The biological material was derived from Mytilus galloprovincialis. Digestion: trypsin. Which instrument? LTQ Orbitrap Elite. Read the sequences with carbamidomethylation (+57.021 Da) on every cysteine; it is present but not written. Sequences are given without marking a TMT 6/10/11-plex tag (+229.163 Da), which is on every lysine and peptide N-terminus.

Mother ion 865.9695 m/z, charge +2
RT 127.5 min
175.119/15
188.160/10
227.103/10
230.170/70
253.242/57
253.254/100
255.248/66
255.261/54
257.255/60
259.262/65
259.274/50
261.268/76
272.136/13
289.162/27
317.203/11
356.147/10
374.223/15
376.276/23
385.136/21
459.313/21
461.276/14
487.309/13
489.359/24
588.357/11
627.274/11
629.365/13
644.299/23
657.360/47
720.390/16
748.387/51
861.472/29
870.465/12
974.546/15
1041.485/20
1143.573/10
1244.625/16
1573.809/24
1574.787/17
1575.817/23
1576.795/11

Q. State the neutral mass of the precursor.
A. By the relation M = (m/z − 1.00728) × 2, M is 1729.924 Da.

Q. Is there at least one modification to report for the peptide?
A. The answer is no.

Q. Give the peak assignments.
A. 175.119 y1 +R; 289.162 y2 +N; 644.299 y5 +PEE; 870.465 y7 +IL; 1143.573 y9 +CI; 1244.625 y10 +T; 317.203 b1 +S; 374.223 b2 +G; 487.309 b3 +I; 588.357 b4 +T; 748.387 b5 +C; 861.472 b6 +I; 974.546 b7 +I; 272.136 y2-NH3; 627.274 y5-NH3; 459.313 a3; 720.390 a5; 356.147 internal PEE; 230.170 tag ion

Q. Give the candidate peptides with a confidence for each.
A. {"SGITCIILPEENR": "99%"}

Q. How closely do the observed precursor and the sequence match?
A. That is an error of +0.5 ppm, since the calculated m/z is 865.9691.

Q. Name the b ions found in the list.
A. b1, b2, b3, b4, b5, b6 and b7.